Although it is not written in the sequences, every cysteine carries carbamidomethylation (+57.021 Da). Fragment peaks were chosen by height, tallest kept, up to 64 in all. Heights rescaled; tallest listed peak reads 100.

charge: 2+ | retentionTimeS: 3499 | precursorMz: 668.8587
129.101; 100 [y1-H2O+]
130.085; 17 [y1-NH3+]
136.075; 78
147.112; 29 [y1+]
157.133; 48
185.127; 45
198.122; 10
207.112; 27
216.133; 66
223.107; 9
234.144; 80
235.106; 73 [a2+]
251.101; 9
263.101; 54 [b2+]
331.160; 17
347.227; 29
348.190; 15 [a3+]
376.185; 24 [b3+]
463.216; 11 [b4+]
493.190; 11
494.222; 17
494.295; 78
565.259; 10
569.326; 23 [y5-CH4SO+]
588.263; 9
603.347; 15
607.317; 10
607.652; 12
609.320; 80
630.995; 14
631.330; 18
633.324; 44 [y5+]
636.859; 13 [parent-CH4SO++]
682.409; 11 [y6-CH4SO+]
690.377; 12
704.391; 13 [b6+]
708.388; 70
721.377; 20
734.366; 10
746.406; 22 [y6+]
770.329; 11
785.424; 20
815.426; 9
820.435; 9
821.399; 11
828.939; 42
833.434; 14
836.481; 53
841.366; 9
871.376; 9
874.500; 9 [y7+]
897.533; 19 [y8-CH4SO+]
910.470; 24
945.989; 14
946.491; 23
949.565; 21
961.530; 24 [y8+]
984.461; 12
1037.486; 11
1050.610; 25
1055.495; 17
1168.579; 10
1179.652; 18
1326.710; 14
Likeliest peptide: DFLSKLPEM(ox)LK
Estimated confidence: 90%
Could also be: DFLSKLP(ox)EMLK, 5%
Modifications: oxidation on M9 | Error: -6.0 ppm | Share of listed intensity explained: 30% | Bonds covered: 6 of 10 | Source protein: Glutathione S-transferase class-mu 26 kDa isozyme (P08515) | Position in protein: 121-131 | Organism: Schistosoma japonicum | Precursor neutral mass: 1335.703 Da | Specificity: one end was not made by the enzyme

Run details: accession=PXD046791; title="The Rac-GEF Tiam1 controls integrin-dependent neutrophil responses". The sample material stems from Mus musculus. Sample conditions: material: neutrophils; treatment: fMLP; bait GST-Rac1-G15A; extract: GST-Rac1-G15A pull-down, high-pH reversed-phase fractions. The proteins had been digested by trypsin. Data were collected with HCD fragmentation on Orbitrap Fusion Lumos.